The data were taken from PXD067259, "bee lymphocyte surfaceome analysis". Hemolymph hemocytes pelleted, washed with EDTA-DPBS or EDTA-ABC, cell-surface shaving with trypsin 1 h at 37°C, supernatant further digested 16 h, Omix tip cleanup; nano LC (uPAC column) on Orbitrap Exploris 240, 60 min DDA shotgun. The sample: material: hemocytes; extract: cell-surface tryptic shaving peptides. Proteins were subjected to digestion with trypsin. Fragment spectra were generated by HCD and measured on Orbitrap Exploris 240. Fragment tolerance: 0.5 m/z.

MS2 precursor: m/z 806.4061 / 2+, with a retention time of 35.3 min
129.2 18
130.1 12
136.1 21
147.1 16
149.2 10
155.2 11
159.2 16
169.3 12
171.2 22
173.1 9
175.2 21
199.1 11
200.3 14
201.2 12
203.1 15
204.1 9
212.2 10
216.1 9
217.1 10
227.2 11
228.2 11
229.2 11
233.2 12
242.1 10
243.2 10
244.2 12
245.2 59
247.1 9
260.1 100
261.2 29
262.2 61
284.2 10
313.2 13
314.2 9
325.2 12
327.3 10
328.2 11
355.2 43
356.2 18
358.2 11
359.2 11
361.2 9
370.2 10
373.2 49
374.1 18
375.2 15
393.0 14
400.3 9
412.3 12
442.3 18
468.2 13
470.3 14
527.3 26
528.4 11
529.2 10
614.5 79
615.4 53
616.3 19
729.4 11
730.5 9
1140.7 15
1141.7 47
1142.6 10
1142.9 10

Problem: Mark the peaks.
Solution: 129.2 y1-H2O+; 147.1 y1+; 217.1 a2+; 227.2 b2-H2O+; 243.2 y2-NH3+; 245.2 b2+; 260.1 y2+; 355.2 b3-H2O+; 370.2 y3-H2O+; 373.2 b3+; 614.5 y5+; 729.4 y6+; 1140.7 y10+

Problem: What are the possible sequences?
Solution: (ac)-AMQVPTNVDPEQIK - 0.99

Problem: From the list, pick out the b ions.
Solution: b2 and b3.

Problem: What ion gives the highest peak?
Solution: The peak at m/z 260.1 is the ion y2+, which here means the last 2 residues (IK), charge 1+.